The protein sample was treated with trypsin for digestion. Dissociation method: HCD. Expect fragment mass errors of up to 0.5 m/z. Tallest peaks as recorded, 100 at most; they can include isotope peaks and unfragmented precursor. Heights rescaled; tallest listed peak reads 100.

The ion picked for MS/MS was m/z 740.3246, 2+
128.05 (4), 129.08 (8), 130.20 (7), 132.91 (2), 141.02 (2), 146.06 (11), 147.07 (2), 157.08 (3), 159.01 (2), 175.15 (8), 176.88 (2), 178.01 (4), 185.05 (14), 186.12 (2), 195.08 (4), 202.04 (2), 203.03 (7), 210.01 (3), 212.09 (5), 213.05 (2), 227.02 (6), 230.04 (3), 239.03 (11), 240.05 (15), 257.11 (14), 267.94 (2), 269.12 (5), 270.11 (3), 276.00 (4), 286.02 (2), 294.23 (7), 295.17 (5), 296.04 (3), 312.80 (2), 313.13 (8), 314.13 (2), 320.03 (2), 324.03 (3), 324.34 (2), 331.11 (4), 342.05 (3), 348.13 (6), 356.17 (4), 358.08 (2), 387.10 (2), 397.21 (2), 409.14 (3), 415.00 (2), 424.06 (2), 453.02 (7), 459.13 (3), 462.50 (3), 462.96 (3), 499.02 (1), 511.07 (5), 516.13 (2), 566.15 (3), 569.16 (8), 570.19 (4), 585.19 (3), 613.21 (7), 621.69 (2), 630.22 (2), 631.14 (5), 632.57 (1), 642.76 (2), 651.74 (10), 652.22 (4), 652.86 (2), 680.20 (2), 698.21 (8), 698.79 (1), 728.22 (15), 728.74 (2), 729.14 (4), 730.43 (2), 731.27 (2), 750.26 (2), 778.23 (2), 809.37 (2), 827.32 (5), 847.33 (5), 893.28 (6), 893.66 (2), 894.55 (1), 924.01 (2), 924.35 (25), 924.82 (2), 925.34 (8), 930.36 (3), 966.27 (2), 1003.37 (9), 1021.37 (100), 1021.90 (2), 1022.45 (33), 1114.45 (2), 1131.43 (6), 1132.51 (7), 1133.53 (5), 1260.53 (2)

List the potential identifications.
* TTQQPPEEC(+57.02)DFK (99%)

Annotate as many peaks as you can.
129.08,y1-H2O
147.07,y1
175.15,a2
185.05,b2-H2O
203.03,b2
294.23,y2
313.13,b3-H2O
331.11,b3
409.14,y3
459.13,b4
569.16,y4
570.19,y4 13C
698.21,y5
827.32,y6
893.28,b8-H2O
924.35,y7
1003.37,y8-H2O
1021.37,y8
1131.43,y9-H2O
1132.51,y9-NH3
1133.53,y9-NH3 13C